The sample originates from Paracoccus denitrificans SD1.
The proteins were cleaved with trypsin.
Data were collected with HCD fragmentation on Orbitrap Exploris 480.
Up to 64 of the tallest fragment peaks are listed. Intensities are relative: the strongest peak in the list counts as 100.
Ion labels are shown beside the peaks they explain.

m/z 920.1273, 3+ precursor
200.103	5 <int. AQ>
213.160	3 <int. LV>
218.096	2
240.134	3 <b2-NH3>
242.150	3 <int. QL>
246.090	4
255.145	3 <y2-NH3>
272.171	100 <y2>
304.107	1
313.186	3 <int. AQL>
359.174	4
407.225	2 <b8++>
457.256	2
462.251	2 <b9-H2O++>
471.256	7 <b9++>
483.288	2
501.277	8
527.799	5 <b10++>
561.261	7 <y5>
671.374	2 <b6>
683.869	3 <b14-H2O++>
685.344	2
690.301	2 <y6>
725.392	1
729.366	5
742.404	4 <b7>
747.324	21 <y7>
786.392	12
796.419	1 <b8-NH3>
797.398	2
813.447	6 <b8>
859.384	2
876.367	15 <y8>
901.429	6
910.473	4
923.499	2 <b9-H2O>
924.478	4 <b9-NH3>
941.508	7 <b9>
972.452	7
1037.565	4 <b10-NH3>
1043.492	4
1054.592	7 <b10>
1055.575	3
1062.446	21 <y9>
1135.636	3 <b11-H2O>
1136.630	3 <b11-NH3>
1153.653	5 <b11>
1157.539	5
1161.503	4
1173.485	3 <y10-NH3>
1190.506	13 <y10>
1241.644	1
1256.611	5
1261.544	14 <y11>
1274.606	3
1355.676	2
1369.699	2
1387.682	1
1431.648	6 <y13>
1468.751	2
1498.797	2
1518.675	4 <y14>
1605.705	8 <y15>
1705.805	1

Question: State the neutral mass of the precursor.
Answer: 2757.360 Da, from (m/z − 1.00728) × 3.

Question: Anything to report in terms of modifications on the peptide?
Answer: Nope.

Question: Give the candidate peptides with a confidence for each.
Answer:
1. QKLDSVAAQLVSSGLAQWEGESSDPR | almost certain, 99%